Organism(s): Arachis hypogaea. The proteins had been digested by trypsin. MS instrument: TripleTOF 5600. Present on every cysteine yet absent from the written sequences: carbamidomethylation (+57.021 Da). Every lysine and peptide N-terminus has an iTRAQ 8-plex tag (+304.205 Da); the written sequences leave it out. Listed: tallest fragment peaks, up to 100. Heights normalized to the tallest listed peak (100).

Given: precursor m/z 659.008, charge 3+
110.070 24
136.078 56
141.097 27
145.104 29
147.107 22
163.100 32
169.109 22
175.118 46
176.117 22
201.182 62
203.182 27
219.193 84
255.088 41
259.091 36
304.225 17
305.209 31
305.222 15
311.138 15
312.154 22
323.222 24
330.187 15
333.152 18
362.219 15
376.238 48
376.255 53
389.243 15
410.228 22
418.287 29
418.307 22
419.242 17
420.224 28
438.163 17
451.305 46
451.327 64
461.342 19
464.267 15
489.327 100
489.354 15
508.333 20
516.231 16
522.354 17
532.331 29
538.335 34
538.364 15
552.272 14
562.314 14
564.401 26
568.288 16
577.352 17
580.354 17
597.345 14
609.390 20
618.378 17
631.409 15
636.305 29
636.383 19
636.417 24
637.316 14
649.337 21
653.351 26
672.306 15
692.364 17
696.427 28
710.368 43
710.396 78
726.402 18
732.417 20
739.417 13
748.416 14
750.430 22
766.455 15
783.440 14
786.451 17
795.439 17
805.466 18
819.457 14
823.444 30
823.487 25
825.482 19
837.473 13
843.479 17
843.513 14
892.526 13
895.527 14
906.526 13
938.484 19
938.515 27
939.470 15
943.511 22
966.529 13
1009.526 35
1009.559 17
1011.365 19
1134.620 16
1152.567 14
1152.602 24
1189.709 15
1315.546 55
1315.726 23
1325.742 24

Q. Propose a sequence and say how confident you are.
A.
* AIFNSEADIGTYTIR [near certain]

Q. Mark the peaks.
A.
* 175.118 = y1
* 389.243 = y3
* 653.351 = y5
* 710.396 = y6
* 823.444 = y7
* 938.484 = y8
* 1009.526 = y9
* 376.255 = b1
* 489.327 = b2
* 750.430 = b4
* 837.473 = b5
* 966.529 = b6
* 1152.567 = b8
* 692.364 = y6-H2O
* 805.466 = y7-H2O
* 618.378 = b3-H2O
* 732.417 = b4-H2O
* 819.457 = b5-H2O
* 461.342 = a2
* 938.515 = a6
* 136.078 = imm(Y)
* 305.209 = cleaved tag

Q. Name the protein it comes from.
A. NmrA-like domain-containing protein (Ahy_A07g034479, A0A445CBX6), residues 189 to 203.

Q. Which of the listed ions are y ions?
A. y1, y3, y5, y6, y7, y8 and y9.